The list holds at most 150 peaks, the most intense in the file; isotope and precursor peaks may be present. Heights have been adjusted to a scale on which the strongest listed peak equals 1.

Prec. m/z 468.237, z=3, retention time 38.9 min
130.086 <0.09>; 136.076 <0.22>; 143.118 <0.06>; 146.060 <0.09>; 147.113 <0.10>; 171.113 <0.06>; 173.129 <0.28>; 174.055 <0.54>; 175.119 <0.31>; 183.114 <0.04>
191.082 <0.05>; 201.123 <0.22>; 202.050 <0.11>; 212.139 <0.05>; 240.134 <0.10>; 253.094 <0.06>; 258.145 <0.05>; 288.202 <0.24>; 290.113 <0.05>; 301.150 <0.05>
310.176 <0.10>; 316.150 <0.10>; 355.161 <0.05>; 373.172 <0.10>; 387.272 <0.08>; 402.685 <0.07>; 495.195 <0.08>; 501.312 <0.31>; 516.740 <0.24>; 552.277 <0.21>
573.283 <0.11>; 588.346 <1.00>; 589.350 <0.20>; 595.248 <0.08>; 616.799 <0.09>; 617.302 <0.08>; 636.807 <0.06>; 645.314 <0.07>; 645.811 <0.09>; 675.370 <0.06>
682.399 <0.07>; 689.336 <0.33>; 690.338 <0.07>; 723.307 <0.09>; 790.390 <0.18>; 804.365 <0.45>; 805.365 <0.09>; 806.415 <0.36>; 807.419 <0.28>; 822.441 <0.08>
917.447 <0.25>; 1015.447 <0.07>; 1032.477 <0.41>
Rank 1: LGSLDIDHNQYK
ID confidence: firm
Calculated mass: 1401.6888 Da | Explained intensity: 42% | Cleavages seen: 10 of 11 | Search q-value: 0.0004 | Neutral mass: 1401.689 Da | Order not shown by the fragments: N9-Q10
Peak assignments: 130.086: y_1-NH3, 136.076: immonium Y, 143.118: a_2, 147.113: y_1, 171.113: b_2, 240.134: b_3-H2O, 258.145: b_3, 310.176: y_2, 316.150: internal SLD, 373.172: internal GSLD, 402.685: y_6²⁺, 495.195: internal DHNQ, 516.740: y_8²⁺, 552.277: y_4, 573.283: y_9²⁺, 616.799: y_10²⁺, 617.302: y_10²⁺ M+1, 645.314: y_11²⁺, 645.811: y_11²⁺ M+1, 689.336: y_5, 690.338: y_5 M+1, 804.365: y_6, 805.365: y_6 M+1, 917.447: y_7, 1015.447: y_8-NH3, 1032.477: y_8

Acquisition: Species sampled: Mus musculus. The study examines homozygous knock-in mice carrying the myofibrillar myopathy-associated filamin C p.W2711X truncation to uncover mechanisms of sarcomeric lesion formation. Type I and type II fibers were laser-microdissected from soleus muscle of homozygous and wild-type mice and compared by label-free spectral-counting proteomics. Conditions of this sample: material: soleus muscle fiber sarcoplasm, laser-microdissected; extract: tryptic digest. Proteins were subjected to digestion with trypsin. Analysis was carried out on Q Exactive.